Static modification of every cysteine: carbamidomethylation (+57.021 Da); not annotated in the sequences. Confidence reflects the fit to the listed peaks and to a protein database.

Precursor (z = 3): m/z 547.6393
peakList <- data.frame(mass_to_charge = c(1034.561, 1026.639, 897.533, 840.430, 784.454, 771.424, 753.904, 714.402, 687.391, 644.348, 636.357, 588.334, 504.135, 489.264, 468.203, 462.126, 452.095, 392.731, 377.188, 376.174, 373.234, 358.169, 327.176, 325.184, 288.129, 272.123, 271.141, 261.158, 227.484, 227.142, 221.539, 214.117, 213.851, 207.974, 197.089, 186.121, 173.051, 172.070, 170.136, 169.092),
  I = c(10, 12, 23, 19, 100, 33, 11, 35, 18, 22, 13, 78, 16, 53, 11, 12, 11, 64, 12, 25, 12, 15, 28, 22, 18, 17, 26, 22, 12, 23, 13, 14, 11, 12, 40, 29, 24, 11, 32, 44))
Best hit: VNGVDMKLPVVLDGGK [0.99]
Mods: none
Elemental formula: C72H125N19O22S
Monoisotopic mass: 1639.8967 Da
Explained intensity: 62%
Peak identities:
* 261.16 = y3+
* 489.26 = y5+
* 588.33 = y6+
* 687.39 = y7+
* 784.45 = y8+
* 392.73 = y8++
* 897.53 = y9+
* 636.36 = y12++
* 714.40 = y14++
* 771.42 = y15++
* 214.12 = b2+
* 271.14 = b3+
* 358.17 = y4-H2O+
* 197.09 = b2-NH3+
* 468.20 = b5-NH3+
* 840.43 = b8-NH3+
* 186.12 = a2+
* 172.07 = int. NG
* 272.12 = int. GVD

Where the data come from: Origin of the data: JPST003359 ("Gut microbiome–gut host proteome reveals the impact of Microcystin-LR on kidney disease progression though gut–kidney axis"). Experimental condition: treatment: no microcystin-LR. Digest: trypsin.